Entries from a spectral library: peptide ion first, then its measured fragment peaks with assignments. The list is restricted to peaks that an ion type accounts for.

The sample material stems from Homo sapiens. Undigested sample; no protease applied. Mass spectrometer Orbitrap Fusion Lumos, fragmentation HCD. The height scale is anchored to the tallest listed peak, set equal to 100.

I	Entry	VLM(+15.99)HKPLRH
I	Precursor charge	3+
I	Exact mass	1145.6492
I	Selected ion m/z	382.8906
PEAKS
110.071 / 46 H immonium
156.077 / 15 y1
185.165 / 25 a2
213.159 / 5 b2
261.661 / 7 y4++
325.707 / 10 y5++
394.237 / 20 y6++
413.197 / 6 internal M(+15.99)HK
425.262 / 6 y3
435.757 / 15 y7-CH4SO++
467.756 / 18 y7++
492.299 / 26 y8-CH4SO++
505.288 / 6 y4-NH3
510.246 / 11 internal M(+15.99)HKP
522.315 / 100 y4
524.296 / 18 y8++
526.282 / 7 internal LM(+15.99)HK
650.409 / 40 y5
787.469 / 22 y6
Estimated confidence: 0.99

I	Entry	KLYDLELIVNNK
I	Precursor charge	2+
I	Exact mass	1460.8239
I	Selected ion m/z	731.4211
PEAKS
129.102 / 100 y1-H2O
136.076 / 16 Y immonium
242.186 / 12 b2
244.129 / 10 y2-NH3
358.172 / 12 y3-NH3
375.198 / 27 y3
474.267 / 32 y4
520.276 / 10 b4
700.436 / 12 y6
722.909 / 13 prec-NH3++
762.406 / 11 b6
829.478 / 14 y7
875.492 / 19 b7
942.561 / 16 y8
988.576 / 22 b8
1057.590 / 12 y9
1087.640 / 10 b9
1220.648 / 44 y10
1333.736 / 14 y11
Estimated confidence: 0.99